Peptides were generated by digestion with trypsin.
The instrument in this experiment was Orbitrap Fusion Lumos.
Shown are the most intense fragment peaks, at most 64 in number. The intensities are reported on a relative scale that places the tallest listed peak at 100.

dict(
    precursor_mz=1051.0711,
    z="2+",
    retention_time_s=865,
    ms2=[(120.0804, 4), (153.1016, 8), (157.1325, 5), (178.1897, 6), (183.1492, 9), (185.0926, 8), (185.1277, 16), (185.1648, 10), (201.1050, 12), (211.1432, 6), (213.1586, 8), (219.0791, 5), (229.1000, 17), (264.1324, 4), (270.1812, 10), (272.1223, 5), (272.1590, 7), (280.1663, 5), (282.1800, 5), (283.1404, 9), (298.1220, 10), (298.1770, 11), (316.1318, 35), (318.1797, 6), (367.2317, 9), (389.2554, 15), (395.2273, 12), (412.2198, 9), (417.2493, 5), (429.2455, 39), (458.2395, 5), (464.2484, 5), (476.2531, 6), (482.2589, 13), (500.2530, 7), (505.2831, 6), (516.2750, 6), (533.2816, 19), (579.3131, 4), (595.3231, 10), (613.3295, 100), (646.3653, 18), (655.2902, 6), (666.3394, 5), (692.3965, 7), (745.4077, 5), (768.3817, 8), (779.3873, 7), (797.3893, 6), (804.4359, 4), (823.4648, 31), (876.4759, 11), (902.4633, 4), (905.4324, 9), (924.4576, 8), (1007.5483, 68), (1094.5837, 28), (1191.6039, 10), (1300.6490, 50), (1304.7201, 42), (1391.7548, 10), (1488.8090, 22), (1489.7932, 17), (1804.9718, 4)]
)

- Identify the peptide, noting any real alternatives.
  LALPMSPSPLSPSPIPSPNAK
Posterior probability: 99%

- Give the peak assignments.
  157.1325 is a(2)+ | 183.1492 is int. LP-CO | 185.0926 is int. SP | 185.1277 is b(2)+ | 201.1050 is int. PM-CO | 211.1432 is int. LP | 219.0791 is int. MS | 229.1000 is int. PM | 272.1223 is int. SPS | 280.1663 is int. SPL-H2O | 282.1800 is int. ALP | 283.1404 is int. PNA | 298.1220 is int. PMS-H2O | 298.1770 is int. SPL | 316.1318 is int. PMS | 395.2273 is int. PSPL | 412.2198 is y(4)-NH3+ | 429.2455 is y(4)+ | 482.2589 is int. PSPLS | 516.2750 is y(5)+ | 579.3131 is int. PSPLSP | 595.3231 is b(6)-H2O+ | 613.3295 is b(6)+ | 823.4648 is y(8)+ | 876.4759 is b(9)-H2O+ | 902.4633 is y(18)++ | 1007.5483 is b(10)+ | 1094.5837 is b(11)+ | 1304.7201 is y(13)+ | 1391.7548 is y(14)+ | 1488.8090 is b(15)+

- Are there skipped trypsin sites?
  None.